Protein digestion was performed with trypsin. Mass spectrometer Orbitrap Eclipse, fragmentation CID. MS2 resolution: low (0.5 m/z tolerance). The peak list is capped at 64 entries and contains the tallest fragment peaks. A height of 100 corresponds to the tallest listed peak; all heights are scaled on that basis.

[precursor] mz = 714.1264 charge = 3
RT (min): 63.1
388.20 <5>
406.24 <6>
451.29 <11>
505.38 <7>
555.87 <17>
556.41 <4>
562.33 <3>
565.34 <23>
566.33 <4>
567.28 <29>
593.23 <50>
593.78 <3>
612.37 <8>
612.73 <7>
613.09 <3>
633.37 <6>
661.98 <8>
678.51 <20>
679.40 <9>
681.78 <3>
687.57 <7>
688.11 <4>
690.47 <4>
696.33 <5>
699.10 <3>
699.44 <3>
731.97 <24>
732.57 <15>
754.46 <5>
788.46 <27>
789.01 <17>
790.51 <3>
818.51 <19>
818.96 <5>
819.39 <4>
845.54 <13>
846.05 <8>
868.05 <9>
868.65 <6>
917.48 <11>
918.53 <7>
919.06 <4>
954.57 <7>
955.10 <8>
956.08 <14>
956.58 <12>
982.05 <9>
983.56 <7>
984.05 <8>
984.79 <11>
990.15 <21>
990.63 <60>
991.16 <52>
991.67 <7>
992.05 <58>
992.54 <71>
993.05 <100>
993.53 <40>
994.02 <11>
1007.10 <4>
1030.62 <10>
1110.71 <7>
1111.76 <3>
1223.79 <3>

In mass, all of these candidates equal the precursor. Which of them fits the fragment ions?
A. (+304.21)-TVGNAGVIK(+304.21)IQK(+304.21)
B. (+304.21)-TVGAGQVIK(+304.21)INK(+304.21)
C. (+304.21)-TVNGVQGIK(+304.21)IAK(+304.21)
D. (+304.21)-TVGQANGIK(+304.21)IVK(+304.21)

B.

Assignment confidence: almost certain, 99%
Matched peaks:
406.24,b1
451.29,y1
505.38,b2
555.87,y4++
562.33,b3
565.34,y2
566.33,y2 isotope
612.37,y5++
633.37,b4
661.98,y6++
678.51,y3
679.40,y3 isotope
690.47,b5
731.97,b9++
754.46,y8++
788.46,b10++
818.51,b6 or y10++
845.54,b11++
868.05,y11++
917.48,b7
918.53,b7 isotope
1030.62,b8
1110.71,y4
1111.76,y4 isotope
1223.79,y5